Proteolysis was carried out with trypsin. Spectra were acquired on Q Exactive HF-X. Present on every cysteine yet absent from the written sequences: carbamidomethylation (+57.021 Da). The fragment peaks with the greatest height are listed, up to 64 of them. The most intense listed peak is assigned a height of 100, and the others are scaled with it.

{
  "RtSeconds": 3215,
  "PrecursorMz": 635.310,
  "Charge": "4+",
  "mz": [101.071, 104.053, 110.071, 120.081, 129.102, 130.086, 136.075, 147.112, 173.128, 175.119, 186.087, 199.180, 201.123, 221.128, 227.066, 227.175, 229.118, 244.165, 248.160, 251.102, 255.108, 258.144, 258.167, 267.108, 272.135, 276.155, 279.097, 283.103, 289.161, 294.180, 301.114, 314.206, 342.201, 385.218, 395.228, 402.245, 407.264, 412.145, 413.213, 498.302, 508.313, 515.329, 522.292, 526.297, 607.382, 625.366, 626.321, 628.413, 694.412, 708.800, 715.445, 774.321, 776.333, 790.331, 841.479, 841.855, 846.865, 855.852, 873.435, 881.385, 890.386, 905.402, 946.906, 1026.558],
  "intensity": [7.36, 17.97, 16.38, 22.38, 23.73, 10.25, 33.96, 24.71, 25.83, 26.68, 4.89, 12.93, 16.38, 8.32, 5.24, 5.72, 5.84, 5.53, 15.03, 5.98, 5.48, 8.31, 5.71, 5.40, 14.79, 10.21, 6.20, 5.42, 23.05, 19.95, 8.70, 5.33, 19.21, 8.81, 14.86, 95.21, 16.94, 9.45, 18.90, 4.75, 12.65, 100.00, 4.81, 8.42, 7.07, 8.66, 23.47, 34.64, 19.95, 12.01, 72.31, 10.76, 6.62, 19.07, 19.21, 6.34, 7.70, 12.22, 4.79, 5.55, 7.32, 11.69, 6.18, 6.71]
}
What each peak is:
y1 175.119
y2 289.161
y3 402.245
y4 515.329
y4²⁺ 258.167
y5 628.413
y6 715.445
b13²⁺ 774.321
b14²⁺ 855.852
y2-NH3 272.135
y3-NH3 385.218
y4-NH3 498.302
b16-H2O²⁺ 946.906
internal LS-CO 173.128
internal LI-CO 199.180
internal LS 201.123
internal LI 227.175
internal DY-CO 251.102
internal DY 279.097
internal LSL 314.206
Imm-M 104.053
Imm-Y 136.075
Candidate peptides:
  TKPESERM(ox)PCAEDYLSLILNR - 0.75
  TKP(ox)ESERMPCAEDYLSLILNR - 0.05
  TKPESERMP(ox)CAEDYLSLILNR - 0.05
The fragments leave the site open.